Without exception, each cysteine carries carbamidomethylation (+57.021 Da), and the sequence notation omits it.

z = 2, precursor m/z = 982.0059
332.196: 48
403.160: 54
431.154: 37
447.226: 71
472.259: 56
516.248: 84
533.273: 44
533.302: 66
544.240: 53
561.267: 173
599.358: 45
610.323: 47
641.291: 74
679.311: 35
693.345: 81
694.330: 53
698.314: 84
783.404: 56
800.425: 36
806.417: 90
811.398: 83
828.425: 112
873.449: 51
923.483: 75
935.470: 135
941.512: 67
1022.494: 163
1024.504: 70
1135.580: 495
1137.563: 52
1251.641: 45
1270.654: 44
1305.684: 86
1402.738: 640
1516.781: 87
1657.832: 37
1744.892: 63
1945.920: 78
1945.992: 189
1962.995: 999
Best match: AFLDNPGILSELCGTLSR
Estimated probability: 99%
Calculated monoisotopic mass: 1961.9881 Da | Mass error: +4.7 ppm | Bond coverage: 11 of 17 | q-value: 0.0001 | Protein: Armadillo repeat-containing protein 6 (ARMC6, Q6NXE6) | Location: 285-302 | Measured neutral mass: 1961.997 Da | Order taken from the database: A1-F2, G7-I8, G14-R18
Peak assignments:
1963.00,prec
1402.74,y13
1135.58,y10
561.27,b5
1022.49,y9
935.47,y8
828.43,b8
806.42,y7
1516.78,y14
1305.68,y12
698.31,b7-NH3
811.40,b8-NH3
641.29,b6-NH3
447.23,b4
941.51,b9
533.30,y5
1744.89,y16
544.24,b5-NH3
332.20,b3
533.27,a5
1270.65,b12

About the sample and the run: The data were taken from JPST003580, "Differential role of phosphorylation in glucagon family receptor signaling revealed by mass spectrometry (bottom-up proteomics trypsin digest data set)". Sample species: Homo sapiens. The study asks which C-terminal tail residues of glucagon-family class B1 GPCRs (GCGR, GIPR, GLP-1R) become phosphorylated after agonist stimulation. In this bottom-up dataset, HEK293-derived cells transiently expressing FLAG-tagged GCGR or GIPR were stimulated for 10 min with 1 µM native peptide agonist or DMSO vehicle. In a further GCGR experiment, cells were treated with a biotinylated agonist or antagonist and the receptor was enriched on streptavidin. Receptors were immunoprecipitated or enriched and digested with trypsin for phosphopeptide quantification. FreeStyle 293-F lysates; anti-FLAG (or streptavidin) enrichment on AssayMap Bravo; reduction, alkylation, trypsin/Lys-C digest; nanoElute C18 80 min gradient on timsTOF Pro, DDA-PASEF and DIA-PASEF; Mascot search and Skyline quantification. The sample: strain: FreeStyle 293-F; material: cells; treatment: glucagon (1-29); dose: 1 µM; time: 10 min. The protease used was trypsin.